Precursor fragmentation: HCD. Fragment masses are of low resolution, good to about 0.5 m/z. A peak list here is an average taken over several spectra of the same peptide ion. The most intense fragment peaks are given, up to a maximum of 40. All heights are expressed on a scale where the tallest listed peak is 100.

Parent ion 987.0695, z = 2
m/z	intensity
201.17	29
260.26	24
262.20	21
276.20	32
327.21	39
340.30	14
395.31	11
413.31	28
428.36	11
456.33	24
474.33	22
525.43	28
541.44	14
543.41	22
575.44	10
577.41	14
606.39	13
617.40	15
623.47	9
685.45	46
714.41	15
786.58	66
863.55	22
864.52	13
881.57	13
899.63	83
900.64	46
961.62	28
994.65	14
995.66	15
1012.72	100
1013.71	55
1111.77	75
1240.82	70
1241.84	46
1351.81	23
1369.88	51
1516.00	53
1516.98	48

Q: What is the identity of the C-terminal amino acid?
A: K, that is, lysine.

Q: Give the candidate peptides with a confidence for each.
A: LSSGLFQEVIITNTIPLK
How sure: 99%
Other candidates: none found

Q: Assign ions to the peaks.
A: b2 = 201.17 | y2 or a3 = 260.26 | b4-H2O = 327.21 | y3-NH3 = 340.30 | a6 = 577.41 | y6 = 685.45 | y7 = 786.58 | y8-H2O = 881.57 | y8 = 899.63 | y8 isotope = 900.64 | b9 = 961.62 | y9-H2O = 994.65 | y9-NH3 = 995.66 | y9 = 1012.72 | y9 isotope = 1013.71 | y10 = 1111.77 | y11 = 1240.82 | y11 isotope = 1241.84 | y12-NH3 = 1351.81 | y13 = 1516.00 | y13 isotope = 1516.98

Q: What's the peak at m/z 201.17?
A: The peak at m/z 201.17 comes from b2, that is, the first 2 residues (LS), charge 1+.

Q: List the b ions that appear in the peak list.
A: b2 and b9.

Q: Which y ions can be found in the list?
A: y6, y7, y8, y9, y10, y11 and y13.

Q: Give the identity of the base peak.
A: Ion: y9. m/z: 1012.72. Corresponds to the last 9 residues (IITNTIPLK), charge 1+.